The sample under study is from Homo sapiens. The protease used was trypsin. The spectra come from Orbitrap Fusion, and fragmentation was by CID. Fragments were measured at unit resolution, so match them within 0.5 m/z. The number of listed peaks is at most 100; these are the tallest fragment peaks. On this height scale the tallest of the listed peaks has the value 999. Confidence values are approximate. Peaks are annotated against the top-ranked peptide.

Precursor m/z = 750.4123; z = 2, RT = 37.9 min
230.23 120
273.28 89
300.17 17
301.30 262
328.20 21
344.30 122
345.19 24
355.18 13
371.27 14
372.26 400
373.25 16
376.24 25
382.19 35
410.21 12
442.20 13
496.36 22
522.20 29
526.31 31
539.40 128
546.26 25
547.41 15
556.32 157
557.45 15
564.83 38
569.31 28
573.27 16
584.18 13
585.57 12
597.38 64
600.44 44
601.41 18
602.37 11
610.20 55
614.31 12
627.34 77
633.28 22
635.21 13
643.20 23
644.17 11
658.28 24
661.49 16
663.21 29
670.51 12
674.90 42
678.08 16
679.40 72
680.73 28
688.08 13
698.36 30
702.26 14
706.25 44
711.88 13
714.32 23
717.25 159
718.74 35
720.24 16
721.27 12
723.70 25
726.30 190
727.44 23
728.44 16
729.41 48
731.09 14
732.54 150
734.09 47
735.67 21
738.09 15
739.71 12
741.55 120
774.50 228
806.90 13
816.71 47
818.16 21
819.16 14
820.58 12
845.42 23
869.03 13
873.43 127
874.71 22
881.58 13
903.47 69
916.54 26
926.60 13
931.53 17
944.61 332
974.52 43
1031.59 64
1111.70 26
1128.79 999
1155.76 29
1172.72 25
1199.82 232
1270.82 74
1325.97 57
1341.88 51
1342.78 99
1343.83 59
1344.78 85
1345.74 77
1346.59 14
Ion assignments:
- 556.32: y4
- 627.34: y5
- 774.50: y6
- 903.47: y7
- 974.52: y8
- 1031.59: y9
- 1128.79: y10
- 564.83: y10^2
- 1199.82: y11
- 600.44: y11^2
- 301.30: b1
- 372.26: b2
- 526.31: b4
- 597.38: b5
- 726.30: b6
- 873.43: b7
- 944.61: b8
- 1155.76: b10
- 328.20: y2-NH3
- 539.40: y4-NH3
- 273.28: a1
- 344.30: a2
- 569.31: a5
- 916.54: a8
- 741.55: prec-H2O^2
- 373.25: b2+i
- 557.45: y4+i
- 727.44: b6+i
Matches:
1. [TMT6plex]-AAPGAEFAPNK[Acetyl]R (0.99)
Mods: a TMT 6/10/11-plex tag on the N-terminus and acetylation on K11
Molecular formula: C64[13C]4H107N18[15N]O19
Intensity explained: 63%
Source protein: Non-POU domain-containing octamer-binding protein (NONO, Q15233)
Residues: 457-468
Protein's organism: Homo sapiens
Neutral mass: 1498.810 Da